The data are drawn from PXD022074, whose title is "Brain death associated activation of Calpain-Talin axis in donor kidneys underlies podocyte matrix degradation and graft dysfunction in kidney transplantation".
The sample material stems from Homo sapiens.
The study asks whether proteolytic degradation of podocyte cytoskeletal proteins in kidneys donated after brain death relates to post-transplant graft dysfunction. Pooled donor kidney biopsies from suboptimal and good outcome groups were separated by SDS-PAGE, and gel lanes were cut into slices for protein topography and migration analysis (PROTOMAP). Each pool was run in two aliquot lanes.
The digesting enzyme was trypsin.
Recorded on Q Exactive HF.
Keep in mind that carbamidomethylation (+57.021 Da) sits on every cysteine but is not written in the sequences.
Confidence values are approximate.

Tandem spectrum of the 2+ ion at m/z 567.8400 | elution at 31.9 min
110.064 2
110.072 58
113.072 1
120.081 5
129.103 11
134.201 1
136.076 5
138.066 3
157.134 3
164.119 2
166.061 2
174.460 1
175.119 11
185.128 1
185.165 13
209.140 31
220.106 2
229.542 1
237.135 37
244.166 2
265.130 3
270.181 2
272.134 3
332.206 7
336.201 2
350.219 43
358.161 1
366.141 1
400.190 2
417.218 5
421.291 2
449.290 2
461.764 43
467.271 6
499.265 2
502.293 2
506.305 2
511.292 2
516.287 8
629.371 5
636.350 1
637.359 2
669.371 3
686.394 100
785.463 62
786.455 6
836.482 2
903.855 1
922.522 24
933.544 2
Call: IVHVGLVQNR
ID confidence: 0.99
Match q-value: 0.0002
Protein match: Beta-ureidopropionase (UPB1, Q9UBR1)
Protein's organism: Homo sapiens
What each peak is:
686.394: y6+
785.463: y7+
110.072: imm. H
350.219: b3+
461.764: y8++
237.135: int(VH)
209.140: int(VH-CO)
922.522: y8+
185.165: a2+
175.119: y1+
516.287: y4+
332.206: b3-H2O+
629.371: y5+
417.218: y3+
272.134: y2-NH3+
669.371: y6-NH3+
511.292: y9++
336.201: int(VHV)
506.305: b5+
421.291: a4+
449.290: b4+
270.181: int(VGL)
400.190: y3-NH3+
499.265: y4-NH3+